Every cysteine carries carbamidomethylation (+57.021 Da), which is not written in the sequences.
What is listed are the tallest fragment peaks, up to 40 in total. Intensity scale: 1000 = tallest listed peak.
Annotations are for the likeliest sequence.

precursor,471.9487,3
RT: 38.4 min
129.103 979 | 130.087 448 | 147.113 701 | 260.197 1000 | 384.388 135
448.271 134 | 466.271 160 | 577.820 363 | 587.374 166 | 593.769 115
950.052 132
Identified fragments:
  260.197 y2
  129.103 b2 2+
  147.113 y1
  130.087 y1-NH3
  577.820 b10 2+
  587.374 y5
  466.271 precursor-NH3 3+
Peptide call: KKKPEDTIVDIK - 90%
Formula: C63H112N16O20
Calculated mass: 1412.8239 Da
Precursor error: +0.3 ppm
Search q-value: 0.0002
Taxon: Bacillus subtilis
Neutral mass: 1412.824 Da

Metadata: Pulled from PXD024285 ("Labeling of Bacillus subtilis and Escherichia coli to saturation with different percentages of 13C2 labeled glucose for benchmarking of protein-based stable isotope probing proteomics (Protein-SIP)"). The study covers Escherichia coli and Bacillus subtilis subsp. subtilis 6051-HGW. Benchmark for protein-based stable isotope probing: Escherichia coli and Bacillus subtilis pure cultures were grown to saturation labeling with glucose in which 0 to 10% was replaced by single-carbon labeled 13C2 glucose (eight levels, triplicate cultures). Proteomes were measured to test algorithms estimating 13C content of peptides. The sample: strain: ATCC 6051; material: cells; medium: Bacillus minimal medium with glucose; treatment: glucose-2-13C labeling; dose: 0% 13C2 glucose (natural abundance). Peptides were generated by digestion with trypsin. Spectra were acquired by HCD fragmentation; the instrument was Q Exactive Plus.